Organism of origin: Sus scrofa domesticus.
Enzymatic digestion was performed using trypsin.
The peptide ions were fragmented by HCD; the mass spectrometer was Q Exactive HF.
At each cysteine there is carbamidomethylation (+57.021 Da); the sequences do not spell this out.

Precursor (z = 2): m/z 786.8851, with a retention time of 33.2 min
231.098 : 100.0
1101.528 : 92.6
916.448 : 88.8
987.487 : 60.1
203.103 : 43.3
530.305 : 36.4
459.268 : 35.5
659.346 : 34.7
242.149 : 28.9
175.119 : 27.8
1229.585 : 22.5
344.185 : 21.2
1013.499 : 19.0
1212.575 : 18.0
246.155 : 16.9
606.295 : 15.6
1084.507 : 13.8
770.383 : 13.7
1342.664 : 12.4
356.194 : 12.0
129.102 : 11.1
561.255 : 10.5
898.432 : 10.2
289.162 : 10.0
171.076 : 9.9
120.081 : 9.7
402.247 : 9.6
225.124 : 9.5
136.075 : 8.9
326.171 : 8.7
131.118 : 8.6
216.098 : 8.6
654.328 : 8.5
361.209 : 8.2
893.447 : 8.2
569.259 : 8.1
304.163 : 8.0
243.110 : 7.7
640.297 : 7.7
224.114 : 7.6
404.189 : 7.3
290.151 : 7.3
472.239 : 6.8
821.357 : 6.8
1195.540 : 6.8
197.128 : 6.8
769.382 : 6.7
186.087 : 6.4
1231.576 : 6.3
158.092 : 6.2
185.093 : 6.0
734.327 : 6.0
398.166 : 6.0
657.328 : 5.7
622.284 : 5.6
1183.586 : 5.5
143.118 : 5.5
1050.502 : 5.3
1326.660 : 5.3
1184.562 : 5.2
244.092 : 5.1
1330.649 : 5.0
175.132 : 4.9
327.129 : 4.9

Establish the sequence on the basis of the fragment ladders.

Charge 2+ and m/z 786.8851 put the neutral mass of the precursor at 1571.756 Da.

Start at 19.018 (water plus a proton) and follow the y series from the C-terminus:
y1 175.119: +156.101 = R
y2 246.155: +71.036 = A
y 402.247: +156.092 = maybe R, or G + V; order not shown
y 459.268: +57.021 = G
y 530.305: +71.037 = A
y 659.346: +129.041 = E
y 916.448: +257.102 = maybe A + W, or C(+57.02) + P, or E + Q; order not shown
y 987.487: +71.039 = A
y 1101.528: +114.041 = N
y 1229.585: +128.057 = Q
y 1342.664: +113.079 = L/I
The last y ion falls 230.10 short of MH+, which corresponds to maybe E + T, or M + V; order not shown

The b series goes from the N-terminus, and its starting value is a proton (1.007):
b2 231.098: +230.091 = maybe E + T, or M + V; order not shown
b3 344.185: +113.087 = L/I
b4 472.239: +128.054 = Q
b6 657.328: +185.089 = maybe A + N, or G + Q; order not shown

Partial sequence: <230.091>LQNA<257.102>EAG<156.092>AR. Any L could be I.

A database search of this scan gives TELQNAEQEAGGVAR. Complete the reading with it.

230.091: TE, 230.090 by calculation
257.102: EQ, 257.101 by calculation
156.092: GV, 156.090 by calculation
Peptide mass: 1571.754 Da (calculated).

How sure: 99%
Assigned peaks: 175.119 (y(1)); 246.155 (y(2)); 402.247 (y(4)); 459.268 (y(5)); 530.305 (y(6)); 659.346 (y(7)); 916.448 (y(9)); 987.487 (y(10)); 1101.528 (y(11)); 1229.585 (y(12)); 1342.664 (y(13)); 231.098 (b(2)); 344.185 (b(3)); 472.239 (b(4)); 657.328 (b(6)); 158.092 (y(1)-NH3); 770.383 (y(8)-NH3); 898.432 (y(9)-H2O); 1084.507 (y(11)-NH3); 1212.575 (y(12)-NH3); 606.295 (y(12)-H2O^2); 326.171 (b(3)-H2O); 569.259 (b(5)-NH3); 640.297 (b(6)-NH3); 203.103 (a(2)); 186.087 (NA internal); 242.149 (LQ internal); 243.110 (QN internal); 356.194 (LQN internal)